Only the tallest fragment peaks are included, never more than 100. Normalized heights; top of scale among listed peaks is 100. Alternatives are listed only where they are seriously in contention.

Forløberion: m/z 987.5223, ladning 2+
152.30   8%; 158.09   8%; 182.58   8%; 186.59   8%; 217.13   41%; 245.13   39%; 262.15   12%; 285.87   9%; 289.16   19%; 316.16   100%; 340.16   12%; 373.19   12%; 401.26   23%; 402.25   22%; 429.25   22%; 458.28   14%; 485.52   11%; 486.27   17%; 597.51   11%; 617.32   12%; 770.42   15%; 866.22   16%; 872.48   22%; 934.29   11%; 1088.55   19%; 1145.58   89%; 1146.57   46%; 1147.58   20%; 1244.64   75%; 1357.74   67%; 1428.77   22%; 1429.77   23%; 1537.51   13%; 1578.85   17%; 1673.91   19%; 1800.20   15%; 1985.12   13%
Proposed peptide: GLMPFAIVGSEEIVEIGGR
Probability: 90%
Lower-ranked matches: none
Mods: none
Chemical formula: C88H144N22O27S
Theoretical neutral mass: 1973.0292 Da
Mass error: +0.4 ppm
Share of listed intensity explained: 55%
Bond coverage: 8 of 18
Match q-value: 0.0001
From protein: Septin spn3 (MMYC01_201284, A0A175WFT3)
Location: 213-231
Measured neutral mass: 1973.030 Da
Order taken from the database: G1-F5, S10-E11, E12-E15, G17-R19
Explained peaks: 316.16 = int. PFA, 1145.58 = y11, 1244.64 = y12, 1357.74 = y13, 1429.77 = y14 M+1, 402.25 = y4, 429.25 = int. PFAI, 872.48 = y8, 1428.77 = y14, 1088.55 = y10, 289.16 = y3, 617.32 = b6, 158.09 = y1-17

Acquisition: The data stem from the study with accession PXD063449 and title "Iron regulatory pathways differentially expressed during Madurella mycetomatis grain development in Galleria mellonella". This one is from Madurella mycetomatis. The protease used was trypsin. The fragmentation method was HCD, and the measurements were made on Q Exactive.